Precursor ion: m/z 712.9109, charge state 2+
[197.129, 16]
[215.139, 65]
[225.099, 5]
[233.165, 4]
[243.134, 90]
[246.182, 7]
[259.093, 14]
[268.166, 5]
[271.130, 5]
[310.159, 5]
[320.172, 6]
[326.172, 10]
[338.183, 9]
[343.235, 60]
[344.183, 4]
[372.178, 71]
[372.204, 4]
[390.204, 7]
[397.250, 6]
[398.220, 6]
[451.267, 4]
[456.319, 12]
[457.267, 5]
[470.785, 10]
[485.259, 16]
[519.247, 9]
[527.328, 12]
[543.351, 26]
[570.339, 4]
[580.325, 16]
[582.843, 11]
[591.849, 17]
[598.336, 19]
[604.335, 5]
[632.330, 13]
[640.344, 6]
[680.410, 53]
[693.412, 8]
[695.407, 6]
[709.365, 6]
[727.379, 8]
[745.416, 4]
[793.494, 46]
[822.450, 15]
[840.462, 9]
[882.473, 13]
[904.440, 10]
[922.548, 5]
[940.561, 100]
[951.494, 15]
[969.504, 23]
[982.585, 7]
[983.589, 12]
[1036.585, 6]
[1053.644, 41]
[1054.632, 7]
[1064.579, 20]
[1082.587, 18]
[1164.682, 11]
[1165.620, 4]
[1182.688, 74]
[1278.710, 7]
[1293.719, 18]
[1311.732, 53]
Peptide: IEEIFLHSLPVK
Reliability: near certain, 99%
Other candidates: none in contention
PTMs: none
Share of listed intensity explained: 85%
Bond coverage: 11 of 11
Taxon: Saccharomyces cerevisiae
Termini: one end was not made by the enzyme
Order not shown by the fragments: none
Matched peaks:
246.182: y(2)+
343.235: y(3)+
456.319: y(4)+
543.351: y(5)+
680.410: y(6)+
793.494: y(7)+
397.250: y(7)++
940.561: y(8)+
470.785: y(8)++
1053.644: y(9)+
527.328: y(9)++
1182.688: y(10)+
591.849: y(10)++
1311.732: y(11)+
243.134: b(2)+
372.178: b(3)+
485.259: b(4)+
632.330: b(5)+
745.416: b(6)+
882.473: b(7)+
969.504: b(8)+
1082.587: b(9)+
1278.710: b(11)+
922.548: y(8)-H2O+
1164.682: y(10)-H2O+
582.843: y(10)-H2O++
1293.719: y(11)-H2O+
951.494: b(8)-H2O+
1064.579: b(9)-H2O+
215.139: a(2)+
344.183: a(3)+
457.267: a(4)+
604.335: a(5)+
197.129: internal PV
225.099: internal HS
259.093: internal EE
320.172: internal LHS-H2O
338.183: internal LHS
390.204: internal EIF
398.220: internal FLH
451.267: internal LHSL
519.247: internal EEIF

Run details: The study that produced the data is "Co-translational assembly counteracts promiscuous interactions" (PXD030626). The sample derives from Saccharomyces cerevisiae. The digest was prepared with trypsin. Data acquired on Orbitrap Fusion Lumos. These are deconvoluted peaks, so an ion of higher charge, the precursor included, can appear at its 1+ m/z.